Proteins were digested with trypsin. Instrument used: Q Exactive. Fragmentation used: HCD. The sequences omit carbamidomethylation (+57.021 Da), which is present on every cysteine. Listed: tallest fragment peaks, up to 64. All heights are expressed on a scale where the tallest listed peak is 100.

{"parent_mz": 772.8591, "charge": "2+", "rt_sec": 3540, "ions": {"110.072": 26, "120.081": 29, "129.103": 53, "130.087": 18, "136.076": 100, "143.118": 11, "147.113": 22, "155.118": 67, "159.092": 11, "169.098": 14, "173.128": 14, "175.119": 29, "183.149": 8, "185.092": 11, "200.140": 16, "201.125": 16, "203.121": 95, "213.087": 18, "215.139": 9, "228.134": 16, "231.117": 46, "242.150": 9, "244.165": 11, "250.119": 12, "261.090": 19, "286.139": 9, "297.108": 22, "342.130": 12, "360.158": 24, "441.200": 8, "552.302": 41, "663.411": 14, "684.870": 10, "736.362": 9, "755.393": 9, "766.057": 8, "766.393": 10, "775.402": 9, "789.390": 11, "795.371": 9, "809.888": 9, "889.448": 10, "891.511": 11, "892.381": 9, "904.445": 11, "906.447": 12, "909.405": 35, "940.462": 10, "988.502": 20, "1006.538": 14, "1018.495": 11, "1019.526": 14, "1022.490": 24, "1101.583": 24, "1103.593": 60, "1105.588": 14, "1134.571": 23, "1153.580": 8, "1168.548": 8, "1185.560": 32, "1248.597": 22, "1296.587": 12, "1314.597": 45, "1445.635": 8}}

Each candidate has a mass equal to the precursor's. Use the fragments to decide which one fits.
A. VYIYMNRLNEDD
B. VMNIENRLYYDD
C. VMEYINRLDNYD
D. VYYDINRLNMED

Option C. How many b and y ions match? 2 for A, 3 for B, 13 for C and 1 for D.

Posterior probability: 99%
Fragment matches: 136.08 -> imm. Y, 200.14 -> int. IN-CO, 203.12 -> a2, 228.13 -> int. IN, 231.12 -> b2, 261.09 -> int. ME, 297.11 -> y2, 360.16 -> b3, 795.37 -> y6, 892.38 -> y7-NH3, 906.45 -> b7, 909.41 -> y7, 1019.53 -> b8, 1022.49 -> y8, 1134.57 -> b9, 1185.56 -> y9, 1248.60 -> b10, 1296.59 -> y10-H2O, 1314.60 -> y10, 1445.64 -> y11